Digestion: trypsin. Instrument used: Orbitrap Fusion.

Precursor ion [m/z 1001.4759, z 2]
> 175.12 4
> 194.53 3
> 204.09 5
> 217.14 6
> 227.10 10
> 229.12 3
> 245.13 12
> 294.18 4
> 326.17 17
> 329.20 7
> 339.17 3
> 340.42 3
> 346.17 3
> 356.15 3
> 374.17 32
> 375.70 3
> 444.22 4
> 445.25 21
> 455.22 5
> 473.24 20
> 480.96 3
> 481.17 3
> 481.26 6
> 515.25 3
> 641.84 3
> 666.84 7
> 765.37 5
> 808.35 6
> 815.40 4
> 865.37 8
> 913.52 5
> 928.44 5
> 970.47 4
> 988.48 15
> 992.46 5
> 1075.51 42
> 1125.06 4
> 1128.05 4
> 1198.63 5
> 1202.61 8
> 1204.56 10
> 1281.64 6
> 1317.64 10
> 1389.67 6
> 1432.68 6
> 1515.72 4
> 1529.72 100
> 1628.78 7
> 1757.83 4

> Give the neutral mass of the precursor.
Computed: 2000.937 Da. Method: (m/z − 1.00728) × 2.

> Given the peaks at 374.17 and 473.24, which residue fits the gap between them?
The separation is 99.07, consistent with valine (V) at residue mass 99.07.

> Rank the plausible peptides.
FPEVPDLEPLGPMC[Carboxymethyl]PFR
Confidence: near certain

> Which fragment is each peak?
175.12 = y1 | 808.35 = y6 | 865.37 = y7 | 1075.51 = y9 | 1204.56 = y10 | 1317.64 = y11 | 1432.68 = y12 | 1529.72 = y13 | 765.37 = y13(2+) | 1628.78 = y14 | 1757.83 = y15 | 245.13 = b2 | 374.17 = b3 | 473.24 = b4 | 217.14 = a2 | 346.17 = a3 | 445.25 = a4 | 227.10 = internal PE | 229.12 = internal EV | 326.17 = internal PEV

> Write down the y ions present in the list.
y1, y6, y7, y9, y10, y11, y12, y13, y14 and y15.

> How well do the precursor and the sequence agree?
Calculated m/z: 1001.4761; error: -0.2 ppm.